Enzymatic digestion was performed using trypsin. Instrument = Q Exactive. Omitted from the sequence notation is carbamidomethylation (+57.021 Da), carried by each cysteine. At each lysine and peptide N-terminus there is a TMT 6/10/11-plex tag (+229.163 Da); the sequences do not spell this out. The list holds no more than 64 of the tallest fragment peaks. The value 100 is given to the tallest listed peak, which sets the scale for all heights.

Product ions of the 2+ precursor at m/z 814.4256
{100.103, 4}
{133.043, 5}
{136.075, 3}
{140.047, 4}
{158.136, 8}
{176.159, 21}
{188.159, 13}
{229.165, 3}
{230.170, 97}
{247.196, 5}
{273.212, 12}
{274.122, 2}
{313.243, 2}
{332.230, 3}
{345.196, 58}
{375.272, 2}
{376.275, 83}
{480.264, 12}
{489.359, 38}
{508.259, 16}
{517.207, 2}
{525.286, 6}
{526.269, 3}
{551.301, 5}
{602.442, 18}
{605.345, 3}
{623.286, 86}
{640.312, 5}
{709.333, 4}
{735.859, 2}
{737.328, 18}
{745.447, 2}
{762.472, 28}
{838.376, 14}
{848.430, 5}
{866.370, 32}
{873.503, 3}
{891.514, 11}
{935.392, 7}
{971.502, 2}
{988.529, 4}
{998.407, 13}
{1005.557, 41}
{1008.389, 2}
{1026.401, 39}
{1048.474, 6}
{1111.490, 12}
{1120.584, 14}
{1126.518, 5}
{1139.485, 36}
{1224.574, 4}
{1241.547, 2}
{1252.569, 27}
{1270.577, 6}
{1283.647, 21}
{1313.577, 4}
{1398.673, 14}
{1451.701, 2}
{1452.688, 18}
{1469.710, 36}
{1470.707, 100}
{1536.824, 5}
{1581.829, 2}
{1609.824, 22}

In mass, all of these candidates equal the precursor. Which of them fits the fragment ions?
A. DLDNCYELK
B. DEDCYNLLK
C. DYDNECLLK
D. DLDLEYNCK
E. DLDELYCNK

The peptide is DYDNECLLK (C). Matching b and y ions: 6 for A, 8 for B, 16 for C, 4 for D and 4 for E.

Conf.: firm
Matched peaks: 376.275 y1; 489.359 y2; 602.442 y3; 762.472 y4; 891.514 y5; 1005.557 y6; 1120.584 y7; 1283.647 y8; 345.196 b1; 508.259 b2; 623.286 b3; 737.328 b4; 866.370 b5; 1026.401 b6; 1139.485 b7; 1252.569 b8; 745.447 y4-17; 873.503 y5-18; 988.529 y6-17; 1008.389 b6-18; 480.264 a2; 709.333 a4; 838.376 a5; 998.407 a6; 1111.490 a7; 1224.574 a8; 274.122 CL internal; 517.207 NECL internal; 133.043 imm C(cam); 136.075 imm Y; 230.170 whole tag